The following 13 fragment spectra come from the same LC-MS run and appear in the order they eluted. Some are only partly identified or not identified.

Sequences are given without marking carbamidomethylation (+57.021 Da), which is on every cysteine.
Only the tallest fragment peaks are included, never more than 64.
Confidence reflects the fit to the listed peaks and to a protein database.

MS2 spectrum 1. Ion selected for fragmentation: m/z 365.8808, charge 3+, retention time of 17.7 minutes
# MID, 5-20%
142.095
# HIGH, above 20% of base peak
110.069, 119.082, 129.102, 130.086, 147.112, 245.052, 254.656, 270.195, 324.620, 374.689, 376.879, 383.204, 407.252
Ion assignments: imm. H = 110.069, y1-H2O = 129.102, y1-NH3 = 130.086, y1 = 147.112, b4++ = 254.656, b2 = 270.195, b6-NH3++ = 374.689, b6++ = 383.204, b3 = 407.252
Interpretation: RLHTQEALK [0.85]
Precursor error: +0.8 ppm
Intensity explained: 74%
Protein: Serine aminopeptidase S33 domain-containing protein (HMPREF9195_01142, A0AA87NME7)
Residues: 223-231

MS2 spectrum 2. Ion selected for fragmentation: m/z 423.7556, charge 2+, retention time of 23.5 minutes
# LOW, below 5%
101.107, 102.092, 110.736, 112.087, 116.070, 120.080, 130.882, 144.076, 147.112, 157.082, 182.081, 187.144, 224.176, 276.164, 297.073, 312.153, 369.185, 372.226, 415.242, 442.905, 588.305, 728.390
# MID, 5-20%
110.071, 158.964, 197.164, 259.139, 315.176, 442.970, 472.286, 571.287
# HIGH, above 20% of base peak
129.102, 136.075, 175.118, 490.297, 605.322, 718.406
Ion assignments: a1 = 101.107, imm. R-NH3 = 112.087, y1 = 175.118, b2-H2O = 224.176, y2-NH3 = 259.139, y2 = 276.164, y3-NH3 = 372.226, parent-NH3++ = 415.242, y4-H2O = 472.286, y4 = 490.297, y5 = 605.322, y6 = 718.406
Interpretation: KLDTLTR [0.95]
Precursor error: -0.5 ppm
Intensity explained: 60%
Protein: Methyl-accepting chemotaxis protein (HMPREF9195_00703, A0AA87TFD2)
Residues: 645-651

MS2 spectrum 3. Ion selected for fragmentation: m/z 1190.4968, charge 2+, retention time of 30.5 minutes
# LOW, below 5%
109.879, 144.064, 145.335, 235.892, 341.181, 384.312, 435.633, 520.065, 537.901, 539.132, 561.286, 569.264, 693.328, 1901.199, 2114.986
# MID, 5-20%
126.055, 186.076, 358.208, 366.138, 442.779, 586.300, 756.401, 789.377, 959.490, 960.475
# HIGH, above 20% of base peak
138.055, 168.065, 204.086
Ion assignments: no assignments
Interpretation: no peptide assigned

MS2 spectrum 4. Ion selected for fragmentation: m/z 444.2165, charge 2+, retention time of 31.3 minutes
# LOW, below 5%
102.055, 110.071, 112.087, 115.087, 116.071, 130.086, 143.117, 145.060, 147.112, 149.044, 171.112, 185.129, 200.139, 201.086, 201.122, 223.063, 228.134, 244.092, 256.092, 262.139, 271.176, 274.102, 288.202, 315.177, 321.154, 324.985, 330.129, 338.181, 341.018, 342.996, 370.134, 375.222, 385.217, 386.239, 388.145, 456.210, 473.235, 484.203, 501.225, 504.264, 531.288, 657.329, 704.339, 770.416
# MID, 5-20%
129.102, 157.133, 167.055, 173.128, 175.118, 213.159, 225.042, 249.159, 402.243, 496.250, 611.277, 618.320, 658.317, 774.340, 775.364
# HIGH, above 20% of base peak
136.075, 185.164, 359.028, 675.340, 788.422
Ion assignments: imm. R-NH3 = 112.087, imm. Y = 136.075, y1 = 175.118, a2 = 249.159, internal-DSA-H2O = 256.092, internal-DSA = 274.102, y2-NH3 = 321.154, y2 = 338.181, y4 = 496.250, y5 = 611.277, y6 = 774.340
Interpretation: LYDSAYR [0.85]
Precursor error: -0.0 ppm
Intensity explained: 23%
Probably co-isolated: VLGSENIR (2+), giving b2 = 213.159, y2 = 288.202, y3 = 402.243, y4 = 531.288, y5 = 618.320, y6 = 675.340, y7 = 788.422

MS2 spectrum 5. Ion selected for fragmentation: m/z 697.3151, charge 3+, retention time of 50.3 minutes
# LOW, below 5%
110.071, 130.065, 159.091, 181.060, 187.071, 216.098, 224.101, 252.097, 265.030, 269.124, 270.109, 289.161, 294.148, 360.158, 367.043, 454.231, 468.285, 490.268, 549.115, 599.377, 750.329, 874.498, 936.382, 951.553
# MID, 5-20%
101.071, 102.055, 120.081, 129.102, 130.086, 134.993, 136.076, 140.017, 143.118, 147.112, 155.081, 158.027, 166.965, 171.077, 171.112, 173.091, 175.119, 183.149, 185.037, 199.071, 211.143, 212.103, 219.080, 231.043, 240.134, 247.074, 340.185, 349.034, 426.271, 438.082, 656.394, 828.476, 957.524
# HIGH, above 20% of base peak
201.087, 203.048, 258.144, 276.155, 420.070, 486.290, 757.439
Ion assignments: no assignments
Interpretation: no confident match

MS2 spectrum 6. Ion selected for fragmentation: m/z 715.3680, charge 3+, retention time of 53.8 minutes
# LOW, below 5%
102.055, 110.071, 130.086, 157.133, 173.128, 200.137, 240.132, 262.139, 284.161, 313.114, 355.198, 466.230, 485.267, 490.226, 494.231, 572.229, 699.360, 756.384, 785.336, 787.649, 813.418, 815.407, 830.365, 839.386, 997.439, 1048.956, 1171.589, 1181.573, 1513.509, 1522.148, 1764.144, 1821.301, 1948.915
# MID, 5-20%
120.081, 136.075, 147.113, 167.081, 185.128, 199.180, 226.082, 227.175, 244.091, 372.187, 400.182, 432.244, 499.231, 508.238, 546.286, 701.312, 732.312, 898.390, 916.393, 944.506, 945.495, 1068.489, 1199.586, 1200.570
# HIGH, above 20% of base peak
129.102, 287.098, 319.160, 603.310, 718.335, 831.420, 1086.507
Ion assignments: no assignments
Interpretation: no reliable match
Part of the spectrum fits: ENSGSKEPSVALIINGNLGDK (3+), giving y1 = 147.113, b2 = 244.091, y2 = 262.139, y3 = 319.160, y4 = 432.244, y5 = 546.286, y6 = 603.310, b7 = 732.312, b11 = 1086.507, b12 = 1199.586

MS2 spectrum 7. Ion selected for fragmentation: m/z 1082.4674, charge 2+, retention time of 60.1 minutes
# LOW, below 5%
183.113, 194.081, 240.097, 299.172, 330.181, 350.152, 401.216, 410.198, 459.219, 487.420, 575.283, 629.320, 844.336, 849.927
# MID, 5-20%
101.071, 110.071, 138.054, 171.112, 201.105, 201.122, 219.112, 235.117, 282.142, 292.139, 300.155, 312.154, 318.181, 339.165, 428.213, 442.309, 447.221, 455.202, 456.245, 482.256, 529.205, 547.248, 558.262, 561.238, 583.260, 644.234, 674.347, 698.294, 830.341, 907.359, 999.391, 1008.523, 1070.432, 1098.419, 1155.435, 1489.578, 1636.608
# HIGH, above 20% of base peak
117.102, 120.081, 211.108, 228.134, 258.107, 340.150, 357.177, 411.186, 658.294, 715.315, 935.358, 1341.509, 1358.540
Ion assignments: no assignments
Interpretation: no reliable match

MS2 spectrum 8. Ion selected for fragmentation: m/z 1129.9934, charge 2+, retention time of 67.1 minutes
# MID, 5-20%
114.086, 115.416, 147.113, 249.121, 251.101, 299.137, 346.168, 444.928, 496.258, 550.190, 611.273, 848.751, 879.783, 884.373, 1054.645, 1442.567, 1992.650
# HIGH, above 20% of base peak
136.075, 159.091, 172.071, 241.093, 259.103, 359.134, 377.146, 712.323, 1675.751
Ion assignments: imm. Y = 136.075, y1 = 147.113, imm. W = 159.091, b2 = 172.071, b3-H2O = 241.093, internal-TF = 249.121, internal-SY = 251.101, b3 = 259.103, y3 = 496.258, y4 = 611.273, y5 = 712.323, y7 = 884.373
Interpretation: GNSYYADGTVTFVGDTDWYK [0.90]
Precursor error: -3.6 ppm
Intensity explained: 58%
Protein: Methyl-accepting chemotaxis protein (HMPREF9195_00082, A0AA87NUZ2)
Residues: 113-132

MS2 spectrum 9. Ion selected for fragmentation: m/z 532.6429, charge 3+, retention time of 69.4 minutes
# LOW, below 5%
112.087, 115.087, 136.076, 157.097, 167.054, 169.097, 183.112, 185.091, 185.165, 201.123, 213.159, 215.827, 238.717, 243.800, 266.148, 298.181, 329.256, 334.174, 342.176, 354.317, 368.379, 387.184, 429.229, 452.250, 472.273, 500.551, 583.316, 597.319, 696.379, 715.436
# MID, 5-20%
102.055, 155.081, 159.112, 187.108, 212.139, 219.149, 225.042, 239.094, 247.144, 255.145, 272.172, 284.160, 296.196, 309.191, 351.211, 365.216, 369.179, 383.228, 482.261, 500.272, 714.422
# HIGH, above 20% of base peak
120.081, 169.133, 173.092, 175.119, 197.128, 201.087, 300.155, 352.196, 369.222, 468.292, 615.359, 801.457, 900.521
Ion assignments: no assignments
Interpretation: not identified

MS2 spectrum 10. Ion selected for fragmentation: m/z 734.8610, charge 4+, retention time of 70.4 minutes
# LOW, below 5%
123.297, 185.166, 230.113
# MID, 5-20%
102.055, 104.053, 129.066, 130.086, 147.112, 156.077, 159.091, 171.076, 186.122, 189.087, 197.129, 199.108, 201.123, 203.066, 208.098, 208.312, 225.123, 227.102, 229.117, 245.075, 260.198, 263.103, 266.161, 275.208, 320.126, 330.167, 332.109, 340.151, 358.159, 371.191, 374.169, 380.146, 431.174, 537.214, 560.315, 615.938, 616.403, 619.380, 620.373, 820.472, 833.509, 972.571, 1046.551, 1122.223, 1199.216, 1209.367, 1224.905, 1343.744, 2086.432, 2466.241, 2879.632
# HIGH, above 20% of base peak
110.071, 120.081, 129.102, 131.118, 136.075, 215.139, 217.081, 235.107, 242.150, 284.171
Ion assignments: imm. E = 102.055, imm. H = 110.071, imm. F = 120.081, y1-H2O = 129.102, y1-NH3 = 130.086, imm. Y = 136.075, y1 = 147.112, imm. W = 159.091, b2-NH3 = 225.123, b2 = 242.150, y2-H2O = 266.161, y2 = 284.171, internal-DFG = 320.126, internal-EID-H2O = 340.151, internal-EID = 358.159, b3 = 371.191, internal-PEF = 374.169, y4 = 560.315, y6 = 820.472, y8 = 1046.551
Interpretation: LQEIDFGDFEGKPWNNPEFLYIHK [0.90]
Precursor error: -1.1 ppm
Intensity explained: 48%
Protein: Histidine phosphatase family protein (HMPREF9195_00407, A0AA87NUF1)
Residues: 83-106

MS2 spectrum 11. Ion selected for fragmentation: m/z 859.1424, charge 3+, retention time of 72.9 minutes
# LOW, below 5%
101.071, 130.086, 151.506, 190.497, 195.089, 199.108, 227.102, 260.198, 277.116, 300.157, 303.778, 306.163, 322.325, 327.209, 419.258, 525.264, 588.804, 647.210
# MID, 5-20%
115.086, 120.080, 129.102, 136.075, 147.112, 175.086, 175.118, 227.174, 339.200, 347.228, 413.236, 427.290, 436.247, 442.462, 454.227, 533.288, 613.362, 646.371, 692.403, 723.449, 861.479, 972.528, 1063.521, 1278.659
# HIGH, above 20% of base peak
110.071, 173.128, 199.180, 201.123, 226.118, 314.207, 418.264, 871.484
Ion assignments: no assignments
Interpretation: none found
Part of the spectrum fits: SILILEGIHGLNDNLTPQIDASLK (3+), giving y1 = 147.112, b2 = 201.123, y2 = 260.198, b3 = 314.207, y3 = 347.228, y4 = 418.264, b4 = 427.290, y8 = 871.484

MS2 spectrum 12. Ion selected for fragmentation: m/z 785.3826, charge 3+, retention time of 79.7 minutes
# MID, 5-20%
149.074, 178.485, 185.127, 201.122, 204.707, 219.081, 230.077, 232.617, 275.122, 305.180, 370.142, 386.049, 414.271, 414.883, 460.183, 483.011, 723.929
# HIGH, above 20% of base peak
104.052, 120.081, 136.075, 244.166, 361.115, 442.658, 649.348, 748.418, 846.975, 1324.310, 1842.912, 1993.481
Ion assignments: imm. M = 104.052, imm. F = 120.081, internal-LA = 185.127, y4-NH3++ = 201.122, internal-ND = 230.077, y3 = 305.180, b3 = 361.115, b4 = 460.183, y7 = 649.348, y8 = 748.418
Interpretation: MNDVLAVIDMQNDFVSGSLGTK [0.60]

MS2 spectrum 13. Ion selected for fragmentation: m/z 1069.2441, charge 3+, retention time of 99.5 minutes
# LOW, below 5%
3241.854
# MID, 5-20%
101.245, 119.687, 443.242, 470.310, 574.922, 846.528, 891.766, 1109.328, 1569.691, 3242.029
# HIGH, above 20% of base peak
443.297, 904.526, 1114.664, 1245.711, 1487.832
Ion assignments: y4 = 470.310, y8 = 904.526, y10 = 1114.664, y11 = 1245.711, y13 = 1487.832
Interpretation: GGVDDEVTLSAYITIALLEMPLPVTHPVVR [0.60]

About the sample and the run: The sample: material: cell pellet. The proteins underwent trypsin digestion. MS used: Q Exactive.